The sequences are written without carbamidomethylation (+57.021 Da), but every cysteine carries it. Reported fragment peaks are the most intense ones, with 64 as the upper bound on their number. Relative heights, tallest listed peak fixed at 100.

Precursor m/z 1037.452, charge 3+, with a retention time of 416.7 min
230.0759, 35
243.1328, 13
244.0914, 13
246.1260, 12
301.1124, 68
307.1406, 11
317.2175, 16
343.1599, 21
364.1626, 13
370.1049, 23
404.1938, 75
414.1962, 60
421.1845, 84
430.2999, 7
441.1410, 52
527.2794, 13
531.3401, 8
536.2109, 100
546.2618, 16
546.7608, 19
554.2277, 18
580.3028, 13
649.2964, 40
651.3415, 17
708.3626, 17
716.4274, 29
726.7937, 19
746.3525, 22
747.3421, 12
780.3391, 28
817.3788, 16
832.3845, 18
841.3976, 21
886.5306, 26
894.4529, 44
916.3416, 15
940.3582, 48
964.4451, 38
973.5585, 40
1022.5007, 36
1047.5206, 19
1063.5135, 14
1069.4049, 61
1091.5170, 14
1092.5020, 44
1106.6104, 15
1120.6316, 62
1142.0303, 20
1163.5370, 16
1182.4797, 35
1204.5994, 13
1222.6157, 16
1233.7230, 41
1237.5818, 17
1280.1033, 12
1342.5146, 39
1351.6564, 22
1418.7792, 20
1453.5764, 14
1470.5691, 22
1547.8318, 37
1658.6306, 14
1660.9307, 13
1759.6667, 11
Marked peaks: LE internal (243.1328); y3 (364.1626); y4 (421.1845); y5 (536.2109); b10-H2O++ (546.2618); b10-NH3++ (546.7608); b5 (580.3028); y6 (649.2964); b6 (651.3415); b7 (708.3626); y12-H2O++ (726.7937); b14-H2O++ (746.3525); y7 (780.3391); b8 (894.4529); y8 (940.3582); b9 (1022.5007); y9 (1069.4049); b10-H2O (1091.5170); b10-NH3 (1092.5020); y10 (1182.4797); b11-H2O (1204.5994); b11 (1222.6157); y11 (1342.5146); b12 (1351.6564); y12 (1470.5691); y14 (1658.6306); y15 (1759.6667)
Hits:
1. ILHDTAGWQSLETGMQCLECMIDGCGK (confidence 99%)
Calculated monoisotopic mass: 3109.3436 Da
Intensity explained: 46%
Bonds covered: 18 of 26
Neutral mass: 3109.334 Da
Order taken from the database: I1-T5, S10-L11, G14-M15, C25-K27

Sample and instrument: Derived from Trichoplax sp. H2. Recorded for this sample: material: whole animals. Digestion protease: trypsin. Spectra were acquired by HCD fragmentation; the instrument was Q Exactive.